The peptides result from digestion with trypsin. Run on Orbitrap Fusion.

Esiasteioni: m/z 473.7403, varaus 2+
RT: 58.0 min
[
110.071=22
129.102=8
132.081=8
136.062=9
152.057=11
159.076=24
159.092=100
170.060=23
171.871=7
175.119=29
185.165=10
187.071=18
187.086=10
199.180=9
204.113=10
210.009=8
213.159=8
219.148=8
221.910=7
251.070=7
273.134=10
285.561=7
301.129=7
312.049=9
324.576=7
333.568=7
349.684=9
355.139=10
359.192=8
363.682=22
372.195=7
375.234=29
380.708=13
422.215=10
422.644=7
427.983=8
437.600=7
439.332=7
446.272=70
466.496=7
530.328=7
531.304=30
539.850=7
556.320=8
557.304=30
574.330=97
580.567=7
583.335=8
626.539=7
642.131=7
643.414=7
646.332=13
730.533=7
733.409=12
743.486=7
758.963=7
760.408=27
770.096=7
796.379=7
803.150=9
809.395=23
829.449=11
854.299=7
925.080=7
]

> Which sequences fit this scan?
DAWQASLR
Probability correct: 0.99

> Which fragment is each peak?
159.076	a2
159.092	imm W
175.119	y1
187.071	b2
355.139	b3-H2O
372.195	y6-NH3^2+
375.234	y3
380.708	y6^2+
446.272	y4
556.320	y5-H2O
557.304	y5-NH3
574.330	y5
760.408	y6

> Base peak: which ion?
What appears at m/z 159.092 is imm W, namely the immonium ion of tryptophan.

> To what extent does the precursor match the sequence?
By calculation the m/z is 473.7407, which means an error of -0.8 ppm.

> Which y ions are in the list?
y1, y3, y4, y5 and y6.